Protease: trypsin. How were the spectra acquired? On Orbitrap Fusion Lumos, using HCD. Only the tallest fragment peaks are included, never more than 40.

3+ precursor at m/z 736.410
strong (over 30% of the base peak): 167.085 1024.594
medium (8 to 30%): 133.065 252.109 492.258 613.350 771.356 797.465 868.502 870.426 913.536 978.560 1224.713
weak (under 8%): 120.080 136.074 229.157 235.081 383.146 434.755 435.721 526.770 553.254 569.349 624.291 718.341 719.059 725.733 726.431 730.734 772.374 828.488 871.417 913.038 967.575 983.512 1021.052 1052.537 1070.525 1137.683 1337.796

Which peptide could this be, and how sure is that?
1. NHMAVAFVLSLGVAALYKFR (confidence 0.99)

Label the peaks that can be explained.
613.350 y4+ | 726.431 y5+ +L | 797.465 y6+ +A | 868.502 y7+ +A | 434.755 y7++ | 967.575 y8+ +V | 1024.594 y9+ +G | 1137.683 y10+ +L | 569.349 y10++ | 1224.713 y11+ +S | 1337.796 y12+ +L | 913.038 y17++ | 978.560 y18++ +M | 252.109 b2+ +NH | 383.146 b3+ +M | 553.254 b5+ +AV | 624.291 b6+ +A | 771.356 b7+ +F | 870.426 b8+ +V | 435.721 b8++ | 983.512 b9+ +L | 492.258 b9++ | 235.081 b2-NH3+ | 1052.537 b10-H2O+ | 526.770 b10-H2O++ | 730.734 prec-NH3+++ | 120.080 imm. F | 136.074 imm. Y | 913.536 y17++ M+1

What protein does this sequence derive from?
Cytochrome c oxidase subunit 6C (COX6C, P09669), residues 21 to 40.

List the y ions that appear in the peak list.
y4, y5, y6, y7, y8, y9, y10, y11, y12, y17 and y18.